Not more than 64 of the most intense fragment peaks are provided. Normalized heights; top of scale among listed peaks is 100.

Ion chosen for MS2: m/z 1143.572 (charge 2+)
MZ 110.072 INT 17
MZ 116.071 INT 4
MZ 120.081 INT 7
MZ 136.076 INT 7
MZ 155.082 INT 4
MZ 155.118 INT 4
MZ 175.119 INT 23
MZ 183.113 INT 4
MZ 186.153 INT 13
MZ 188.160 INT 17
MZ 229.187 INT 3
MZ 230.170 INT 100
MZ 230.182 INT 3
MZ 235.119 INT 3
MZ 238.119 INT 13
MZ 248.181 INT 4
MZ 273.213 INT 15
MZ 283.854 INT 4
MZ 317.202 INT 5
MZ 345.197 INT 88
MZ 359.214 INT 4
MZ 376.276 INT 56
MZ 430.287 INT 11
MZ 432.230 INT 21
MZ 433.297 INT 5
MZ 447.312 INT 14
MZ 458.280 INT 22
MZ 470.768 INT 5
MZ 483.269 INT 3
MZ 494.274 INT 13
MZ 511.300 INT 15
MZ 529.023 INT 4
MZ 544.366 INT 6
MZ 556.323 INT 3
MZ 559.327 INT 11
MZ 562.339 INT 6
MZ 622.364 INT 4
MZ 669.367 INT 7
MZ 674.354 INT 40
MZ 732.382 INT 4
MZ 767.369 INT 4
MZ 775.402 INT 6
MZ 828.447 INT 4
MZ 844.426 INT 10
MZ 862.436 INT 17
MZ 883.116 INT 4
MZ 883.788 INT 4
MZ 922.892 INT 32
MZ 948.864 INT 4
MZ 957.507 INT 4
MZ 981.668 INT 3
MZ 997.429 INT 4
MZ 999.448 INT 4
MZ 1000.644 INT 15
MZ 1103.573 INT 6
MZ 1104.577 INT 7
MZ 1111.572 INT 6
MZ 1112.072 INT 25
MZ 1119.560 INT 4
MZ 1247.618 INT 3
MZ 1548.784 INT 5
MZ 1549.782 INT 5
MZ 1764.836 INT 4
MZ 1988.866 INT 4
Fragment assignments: 136.08 = immonium Y | 175.12 = y1+ | 230.17 = cleaved tag | 317.20 = a1+ | 345.20 = b1+ | 430.29 = a2+ | 458.28 = b2+ | 559.33 = b3+ | 674.35 = b4+ | 775.40 = b5+ | 844.43 = b6-H2O+ | 862.44 = b6+ | 957.51 = b7-H2O+ | 1103.57 = b9+ | 1104.58 = b9+ M+1
Proposed sequence: [TMT6plex]-DITDTSIGAYWTSAP[Oxidation]GMVR (20%) or [TMT6plex]-DITDTSIGAYWTSAPGM[Oxidation]VR (15%)

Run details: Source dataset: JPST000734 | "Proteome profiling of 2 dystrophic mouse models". The sample was obtained from Mus musculus. Sample conditions: strain: C57BL/6 background; material: tibialis anterior muscle; health: mixed: healthy and Duchenne muscular dystrophy models; time: 80 weeks of age; multiplexed genotypes: wild type, mdx, mdx52 (3 mice each); fraction: IEF fraction 16. The digest was prepared with trypsin. Instrument = Q Exactive; fragmentation = HCD.